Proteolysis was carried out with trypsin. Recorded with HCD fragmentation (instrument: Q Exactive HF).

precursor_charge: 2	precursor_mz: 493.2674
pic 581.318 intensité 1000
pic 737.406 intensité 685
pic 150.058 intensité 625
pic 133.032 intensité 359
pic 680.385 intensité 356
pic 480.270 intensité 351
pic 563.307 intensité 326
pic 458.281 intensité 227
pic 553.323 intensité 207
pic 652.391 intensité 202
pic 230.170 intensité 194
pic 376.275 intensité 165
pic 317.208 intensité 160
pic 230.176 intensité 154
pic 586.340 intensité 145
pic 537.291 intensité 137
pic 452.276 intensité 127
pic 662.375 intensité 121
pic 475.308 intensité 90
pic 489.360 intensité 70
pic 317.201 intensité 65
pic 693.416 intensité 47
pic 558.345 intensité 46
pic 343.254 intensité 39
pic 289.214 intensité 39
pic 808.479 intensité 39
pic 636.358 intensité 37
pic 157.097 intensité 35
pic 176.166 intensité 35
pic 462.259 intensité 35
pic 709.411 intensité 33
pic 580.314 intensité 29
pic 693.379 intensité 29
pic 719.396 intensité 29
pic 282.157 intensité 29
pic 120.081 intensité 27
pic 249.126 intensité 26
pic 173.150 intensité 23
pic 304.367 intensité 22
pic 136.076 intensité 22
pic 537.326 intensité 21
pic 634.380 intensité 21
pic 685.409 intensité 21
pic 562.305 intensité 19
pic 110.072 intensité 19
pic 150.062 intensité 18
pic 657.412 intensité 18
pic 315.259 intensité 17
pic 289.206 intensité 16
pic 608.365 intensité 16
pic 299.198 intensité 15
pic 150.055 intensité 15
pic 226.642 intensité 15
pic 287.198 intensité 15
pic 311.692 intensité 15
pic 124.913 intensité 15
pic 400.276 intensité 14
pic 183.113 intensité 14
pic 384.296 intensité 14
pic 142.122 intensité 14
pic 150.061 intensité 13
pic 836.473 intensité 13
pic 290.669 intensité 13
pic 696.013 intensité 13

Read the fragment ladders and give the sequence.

The precursor's neutral mass is 984.520 Da, given m/z 493.2674 and charge 2+.

b series (read from the N-terminus; start 1.007, a proton):
b1 317.201: +316.194 = S with the terminal +229.16
b2 480.270: +163.069 = Y
b3 581.318: +101.048 = T
b4 680.385: +99.067 = V
b5 737.406: +57.021 = G
b6 836.473: +99.067 = V
Step from the final b ion to the whole peptide (MH+ - H2O): 131.04 = M

The sequence assigned to this spectrum is [TMT6plex]-SYTVGVM, and its computed mass is 984.515 Da.

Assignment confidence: high
Identified fragments:
* 150.058 = y1 +M
* 249.126 = y2 +V
* 317.201 = b1 +[TMT6plex]-S
* 480.270 = b2 +Y
* 581.318 = b3 +T
* 680.385 = b4 +V
* 737.406 = b5 +G
* 836.473 = b6 +V
* 462.259 = b2-H2O
* 563.307 = b3-H2O
* 662.375 = b4-H2O
* 719.396 = b5-H2O
* 289.206 = a1
* 452.276 = a2
* 553.323 = a3
* 652.391 = a4
* 709.411 = a5
* 808.479 = a6
* 157.097 = int(VG)
* 136.076 = imm Y
* 230.170 = cleaved tag